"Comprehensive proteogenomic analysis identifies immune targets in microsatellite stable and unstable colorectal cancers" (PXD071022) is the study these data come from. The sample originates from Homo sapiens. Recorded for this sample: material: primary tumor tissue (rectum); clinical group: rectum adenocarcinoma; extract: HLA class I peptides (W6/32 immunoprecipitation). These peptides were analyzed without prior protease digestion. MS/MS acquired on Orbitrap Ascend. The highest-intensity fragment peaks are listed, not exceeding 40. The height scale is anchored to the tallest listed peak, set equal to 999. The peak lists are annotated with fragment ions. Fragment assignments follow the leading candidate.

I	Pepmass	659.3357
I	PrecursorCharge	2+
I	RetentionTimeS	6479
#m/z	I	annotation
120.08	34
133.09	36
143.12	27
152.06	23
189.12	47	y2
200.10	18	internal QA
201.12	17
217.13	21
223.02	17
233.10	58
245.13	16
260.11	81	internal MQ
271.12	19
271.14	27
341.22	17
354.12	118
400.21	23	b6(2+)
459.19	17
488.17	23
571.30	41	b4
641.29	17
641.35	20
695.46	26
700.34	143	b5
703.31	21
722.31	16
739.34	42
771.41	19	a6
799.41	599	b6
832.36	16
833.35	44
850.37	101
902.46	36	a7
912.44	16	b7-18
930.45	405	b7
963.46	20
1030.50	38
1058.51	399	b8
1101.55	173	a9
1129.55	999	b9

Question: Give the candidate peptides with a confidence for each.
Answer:
- RLWDEVMQAVA (confidence 99%)

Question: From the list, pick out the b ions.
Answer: b4, b5, b6, b7, b8 and b9.

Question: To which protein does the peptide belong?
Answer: TRPM8 channel-associated factor 1 (TCAF1, Q9Y4C2), residues 689 to 699.

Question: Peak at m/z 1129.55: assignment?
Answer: The ion at m/z 1129.55 is b9, corresponding to the first 9 residues (RLWDEVMQA), charge 1+.